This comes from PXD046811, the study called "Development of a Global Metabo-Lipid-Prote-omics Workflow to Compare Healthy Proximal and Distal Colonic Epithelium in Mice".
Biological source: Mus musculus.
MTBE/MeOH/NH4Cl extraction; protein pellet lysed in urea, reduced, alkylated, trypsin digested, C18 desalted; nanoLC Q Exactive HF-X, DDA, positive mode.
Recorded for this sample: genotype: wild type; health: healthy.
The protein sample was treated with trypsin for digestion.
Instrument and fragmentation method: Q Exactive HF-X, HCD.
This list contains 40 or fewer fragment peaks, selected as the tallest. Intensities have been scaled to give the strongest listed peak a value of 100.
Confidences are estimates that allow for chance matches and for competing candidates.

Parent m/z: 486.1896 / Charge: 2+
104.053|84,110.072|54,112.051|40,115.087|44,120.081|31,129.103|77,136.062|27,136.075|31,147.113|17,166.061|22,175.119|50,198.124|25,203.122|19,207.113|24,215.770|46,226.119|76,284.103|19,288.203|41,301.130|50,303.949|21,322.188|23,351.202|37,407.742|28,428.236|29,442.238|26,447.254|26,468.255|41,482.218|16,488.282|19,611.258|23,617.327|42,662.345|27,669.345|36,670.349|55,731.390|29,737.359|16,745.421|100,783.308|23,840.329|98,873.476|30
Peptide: MGGDEFC(+57.02)R
Reliability: 0.99
Not ruled out: none
Elemental formula: C38H58N12O14S2
Theoretical neutral mass: 970.3637 Da
Explained intensity: 21%
Bonds covered: 5 of 7
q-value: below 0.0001
Protein: Atlastin-2 (Atl2, Q6PA06)
Protein positions: 435-442
Organism: Mus musculus
Residues the ladder does not order: G3-D4, F6-C7
Fragment ions:
104.053 → Imm-M
120.081 → Imm-F
175.119 → y1
482.218 → y3
611.258 → y4
783.308 → y6
840.329 → y7